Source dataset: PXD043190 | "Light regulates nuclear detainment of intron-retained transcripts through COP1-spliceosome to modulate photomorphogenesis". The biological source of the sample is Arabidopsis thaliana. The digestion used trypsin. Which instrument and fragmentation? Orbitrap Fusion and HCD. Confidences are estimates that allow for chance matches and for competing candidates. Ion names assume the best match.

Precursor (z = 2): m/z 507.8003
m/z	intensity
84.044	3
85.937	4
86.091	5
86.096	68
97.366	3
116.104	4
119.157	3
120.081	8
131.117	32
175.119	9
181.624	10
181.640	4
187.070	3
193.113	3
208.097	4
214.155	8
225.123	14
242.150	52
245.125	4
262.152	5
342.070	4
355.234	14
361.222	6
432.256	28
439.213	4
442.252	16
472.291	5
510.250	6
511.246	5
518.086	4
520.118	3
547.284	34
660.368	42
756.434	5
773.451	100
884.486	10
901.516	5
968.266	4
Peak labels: 175.119 y1 +R, 262.152 y2 +S, 361.222 y3 +V, 432.256 y4 +A, 547.284 y5 +D, 660.368 y6 +L, 773.451 y7 +L, 901.516 y8 +Q, 242.150 b2 +LQ, 355.234 b3 +L, 245.125 y2-NH3, 884.486 y8-NH3, 442.252 y8-H2O++, 225.123 b2-NH3, 214.155 a2, 187.070 DA internal, 84.044 immonium Q-NH3, 86.096 immonium L/I
Best match: LQLLDAVSR
Reliability: very high
Elemental formula: C44H79N13O14
Theoretical neutral mass: 1013.5869 Da
Matched intensity: 78%
Bond coverage: 8 of 8
Precursor neutral mass: 1013.586 Da
Residues whose order the peaks leave open: none